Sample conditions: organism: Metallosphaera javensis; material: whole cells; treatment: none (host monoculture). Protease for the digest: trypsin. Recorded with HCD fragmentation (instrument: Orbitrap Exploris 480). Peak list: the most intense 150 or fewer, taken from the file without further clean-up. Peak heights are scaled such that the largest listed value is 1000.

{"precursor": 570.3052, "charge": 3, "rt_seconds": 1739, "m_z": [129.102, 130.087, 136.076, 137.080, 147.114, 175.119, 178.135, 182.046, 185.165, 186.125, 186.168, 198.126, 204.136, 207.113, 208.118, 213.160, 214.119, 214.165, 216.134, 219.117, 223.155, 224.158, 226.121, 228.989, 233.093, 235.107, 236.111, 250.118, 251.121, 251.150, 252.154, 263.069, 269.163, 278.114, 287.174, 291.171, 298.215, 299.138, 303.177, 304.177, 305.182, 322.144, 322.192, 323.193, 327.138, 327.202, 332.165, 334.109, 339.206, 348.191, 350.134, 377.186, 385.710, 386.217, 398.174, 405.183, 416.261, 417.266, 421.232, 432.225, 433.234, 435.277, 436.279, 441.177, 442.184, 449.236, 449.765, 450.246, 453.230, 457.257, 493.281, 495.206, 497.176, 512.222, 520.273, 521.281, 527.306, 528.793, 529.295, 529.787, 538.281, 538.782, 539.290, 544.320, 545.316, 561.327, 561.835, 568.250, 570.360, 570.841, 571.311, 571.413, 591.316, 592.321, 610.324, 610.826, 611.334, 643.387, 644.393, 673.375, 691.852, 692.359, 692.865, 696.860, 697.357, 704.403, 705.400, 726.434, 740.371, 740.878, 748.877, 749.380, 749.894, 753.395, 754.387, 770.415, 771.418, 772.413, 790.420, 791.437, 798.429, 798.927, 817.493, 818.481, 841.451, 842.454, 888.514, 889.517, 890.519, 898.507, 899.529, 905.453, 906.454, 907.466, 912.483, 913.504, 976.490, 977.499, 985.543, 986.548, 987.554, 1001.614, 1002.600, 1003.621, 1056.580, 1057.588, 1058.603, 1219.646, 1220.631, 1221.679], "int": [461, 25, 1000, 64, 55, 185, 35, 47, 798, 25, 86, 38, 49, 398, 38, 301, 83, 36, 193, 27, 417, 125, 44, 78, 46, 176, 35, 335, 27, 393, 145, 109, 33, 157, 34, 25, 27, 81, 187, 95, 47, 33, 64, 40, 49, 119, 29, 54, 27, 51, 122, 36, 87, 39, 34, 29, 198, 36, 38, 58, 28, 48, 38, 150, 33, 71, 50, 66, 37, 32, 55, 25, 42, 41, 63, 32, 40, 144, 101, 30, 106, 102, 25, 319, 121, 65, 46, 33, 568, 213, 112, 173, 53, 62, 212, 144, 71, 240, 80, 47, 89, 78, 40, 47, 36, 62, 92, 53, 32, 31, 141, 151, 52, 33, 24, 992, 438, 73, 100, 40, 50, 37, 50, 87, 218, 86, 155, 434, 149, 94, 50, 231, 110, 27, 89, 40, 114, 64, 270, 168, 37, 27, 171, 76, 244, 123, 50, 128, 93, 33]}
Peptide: IVNYYASKPQIQER
Match probability: 0.98
Molecular formula: C77H121N21O23
Backbone bonds with an ion: 9 of 13
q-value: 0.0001
Measured neutral mass: 1707.894 Da
Order not shown by the fragments: I1-V2, P9-I11, Q12-E13
Fragment ions:
immonium Y	136.076
y6	770.415
a2	185.165
y6 13C	771.418
b2	213.160
y8	985.543
y9	1056.580
y10++	610.324
y1	175.119
y8 13C	986.548
y12++ 13C	749.380
NYY internal	441.177
y10++ 13C	610.826
y9++	528.793
y12++	748.877
y10	1219.646
y9 13C	1057.588
b3	327.202
y9++ 13C	529.295
y7	898.507
y11++	691.852
y6++	385.710
a2 13C	186.168
y11++ 13C	692.359
immonium Y 13C	137.080
y9-NH3++	520.273
y3	432.225
y8++	493.281
y7++	449.765
y11++ 13C2	692.865
y8 13C2	987.554
b2 13C	214.165
YYA internal	398.174
ASK internal	287.174
NYY internal 13C	442.184
ASK-H2O internal	269.163
y6-NH3	753.395
y12-NH3++	740.371
y12-NH3++ 13C	740.878
PQI internal	339.206
Probably mixed in: YADM[+15.9949]VQIGAR/2 at m/z 570.28, with b2 235.107, y3 303.177, b3 350.134, y4 416.261, y5 544.320, y6 643.387, y7 790.420, y8 905.453, y9 976.490